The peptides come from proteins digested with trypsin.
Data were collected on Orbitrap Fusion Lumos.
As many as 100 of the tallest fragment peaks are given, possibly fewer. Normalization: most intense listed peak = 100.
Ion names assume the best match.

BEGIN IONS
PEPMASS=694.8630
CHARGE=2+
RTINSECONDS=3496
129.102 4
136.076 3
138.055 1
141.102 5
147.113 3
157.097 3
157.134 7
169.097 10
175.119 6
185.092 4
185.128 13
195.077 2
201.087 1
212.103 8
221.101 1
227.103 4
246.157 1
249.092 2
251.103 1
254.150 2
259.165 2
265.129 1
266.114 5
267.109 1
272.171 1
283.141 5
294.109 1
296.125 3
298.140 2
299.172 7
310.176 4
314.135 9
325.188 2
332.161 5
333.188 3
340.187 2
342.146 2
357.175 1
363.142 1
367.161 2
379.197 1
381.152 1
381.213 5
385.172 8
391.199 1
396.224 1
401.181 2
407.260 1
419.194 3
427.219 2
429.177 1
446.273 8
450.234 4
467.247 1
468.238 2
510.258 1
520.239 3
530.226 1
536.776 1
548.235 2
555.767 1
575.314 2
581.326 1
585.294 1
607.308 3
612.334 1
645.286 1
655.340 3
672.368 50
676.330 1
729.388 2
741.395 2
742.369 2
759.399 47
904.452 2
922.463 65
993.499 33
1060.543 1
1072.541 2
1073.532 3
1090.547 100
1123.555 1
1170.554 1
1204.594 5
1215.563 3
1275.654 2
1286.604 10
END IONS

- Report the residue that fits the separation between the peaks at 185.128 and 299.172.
  The observed gap, 114.044, agrees with the residue mass of asparagine (N), 114.043.

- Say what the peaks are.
  175.119: y1
246.157: y2
333.188: y3
446.273: y4
575.314: y5
672.368: y6
759.399: y7
922.463: y8
993.499: y9
1090.547: y10
1204.594: y11
185.128: b2
299.172: b3
396.224: b4
655.340: y6-NH3
741.395: y7-H2O
742.369: y7-NH3
904.452: y8-H2O
1072.541: y10-H2O
1073.532: y10-NH3
536.776: y10-H2O^2+
379.197: b4-NH3
450.234: b5-NH3
157.134: a2
141.102: int. PA-CO
157.097: int. SP-CO
169.097: int. PA
185.092: int. SP
212.103: int. NP
227.103: int. PE
251.103: int. YS
283.141: int. ANP
296.125: int. SPE-H2O
314.135: int. SPE
332.161: int. PAY
340.187: int. PEI
419.194: int. PAYS
427.219: int. SPEI
645.286: int. PAYSPE
136.076: imm. Y

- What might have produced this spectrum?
  * LANPAYSPEISAR (confidence 99%)

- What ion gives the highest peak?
  The ion y10 accounts for m/z 1090.547: the last 10 residues (PAYSPEISAR), charge 1+.

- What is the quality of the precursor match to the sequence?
  Referenced to the computed m/z of 694.8621, the error is +1.3 ppm.

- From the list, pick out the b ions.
  b2, b3 and b4.